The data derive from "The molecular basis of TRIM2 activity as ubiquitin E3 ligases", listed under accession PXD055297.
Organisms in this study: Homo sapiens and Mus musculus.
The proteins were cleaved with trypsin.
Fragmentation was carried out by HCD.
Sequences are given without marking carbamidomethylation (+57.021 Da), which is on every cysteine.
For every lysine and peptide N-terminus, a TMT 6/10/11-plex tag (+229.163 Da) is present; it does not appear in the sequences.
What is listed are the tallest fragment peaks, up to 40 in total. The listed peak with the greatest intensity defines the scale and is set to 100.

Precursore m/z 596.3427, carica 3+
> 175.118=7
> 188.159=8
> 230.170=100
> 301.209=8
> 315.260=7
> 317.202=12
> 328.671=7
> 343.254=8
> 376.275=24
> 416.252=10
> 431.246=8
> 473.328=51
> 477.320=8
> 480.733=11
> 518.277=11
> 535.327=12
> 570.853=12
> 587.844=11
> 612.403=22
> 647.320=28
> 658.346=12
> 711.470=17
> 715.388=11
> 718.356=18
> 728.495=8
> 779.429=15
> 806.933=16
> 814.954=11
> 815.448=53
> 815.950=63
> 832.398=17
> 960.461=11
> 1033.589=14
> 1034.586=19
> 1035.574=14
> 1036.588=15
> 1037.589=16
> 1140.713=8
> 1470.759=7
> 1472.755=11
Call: SNSEANQVVRPK (99%)
Formula: C70[13C]8H133N21[15N]2O24
Calculated mass: 1786.0103 Da
Precursor mass error: -2.2 ppm
Explained intensity: 48%
Cleavages seen: 10 of 11
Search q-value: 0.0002
Protein: E3 ubiquitin-protein ligase UBR3 (Ubr3, Q5U430)
Annotation:
> 175.118=7 = ?
> 188.159=8 = ?
> 230.170=100 = cleaved tag
> 301.209=8 = ?
> 315.260=7 = ?
> 317.202=12 = b1
> 328.671=7 = ?
> 343.254=8 = ?
> 376.275=24 = y1
> 416.252=10 = ?
> 431.246=8 = b2
> 473.328=51 = y2
> 477.320=8 = ?
> 480.733=11 = ?
> 518.277=11 = b3
> 535.327=12 = ?
> 570.853=12 = y8++
> 587.844=11 = ?
> 612.403=22 = y3-NH3
> 647.320=28 = b4
> 658.346=12 = ?
> 711.470=17 = y4-NH3
> 715.388=11 = ?
> 718.356=18 = b5
> 728.495=8 = y4
> 779.429=15 = ?
> 806.933=16 = ?
> 814.954=11 = ?
> 815.448=53 = ?
> 815.950=63 = ?
> 832.398=17 = b6
> 960.461=11 = b7
> 1033.589=14 = ?
> 1034.586=19 = ?
> 1035.574=14 = ?
> 1036.588=15 = ?
> 1037.589=16 = ?
> 1140.713=8 = y8
> 1470.759=7 = ?
> 1472.755=11 = ?